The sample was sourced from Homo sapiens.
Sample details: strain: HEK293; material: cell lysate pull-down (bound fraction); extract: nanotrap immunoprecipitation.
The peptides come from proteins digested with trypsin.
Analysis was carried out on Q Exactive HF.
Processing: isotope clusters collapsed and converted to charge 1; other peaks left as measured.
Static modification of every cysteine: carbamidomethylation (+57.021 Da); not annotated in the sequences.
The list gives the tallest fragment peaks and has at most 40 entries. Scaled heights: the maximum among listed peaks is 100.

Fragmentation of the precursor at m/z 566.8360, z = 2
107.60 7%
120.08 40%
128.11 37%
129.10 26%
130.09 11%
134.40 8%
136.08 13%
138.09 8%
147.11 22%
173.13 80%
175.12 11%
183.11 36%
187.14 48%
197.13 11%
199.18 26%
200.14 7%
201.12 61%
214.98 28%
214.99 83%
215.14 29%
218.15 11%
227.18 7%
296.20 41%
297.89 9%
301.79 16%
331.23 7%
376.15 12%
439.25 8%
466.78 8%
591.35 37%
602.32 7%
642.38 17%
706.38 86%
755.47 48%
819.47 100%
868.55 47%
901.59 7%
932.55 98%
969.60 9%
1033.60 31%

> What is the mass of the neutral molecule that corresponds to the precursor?
With 1.00728 as the proton mass, (m/z − 1.00728) × 2 = 1131.657 Da.

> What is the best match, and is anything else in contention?
VTLLDLM[Oxidation]IAK 99%

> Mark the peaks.
147.11 -> y1 +K, 218.15 -> y2 +A, 331.23 -> y3 +I, 591.35 -> y5 +LM[Oxidation], 706.38 -> y6 +D, 819.47 -> y7 +L, 932.55 -> y8 +L, 466.78 -> y8 2+, 1033.60 -> y9 +T, 201.12 -> b2 +VT, 129.10 -> y1-H2O, 130.09 -> y1-NH3, 200.14 -> y2-H2O, 642.38 -> y6-CH4SO, 755.47 -> y7-CH4SO, 868.55 -> y8-CH4SO, 969.60 -> y9-CH4SO, 183.11 -> b2-H2O, 296.20 -> b3-H2O, 173.13 -> a2, 187.14 -> int(TL-CO), 197.13 -> int(TL-H2O), 199.18 -> int(LL-CO), 215.14 -> int(TL), 227.18 -> int(LL), 376.15 -> int(DLM[Oxidation])

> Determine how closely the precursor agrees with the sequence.
m/z (calc) = 566.8359; error = +0.1 ppm.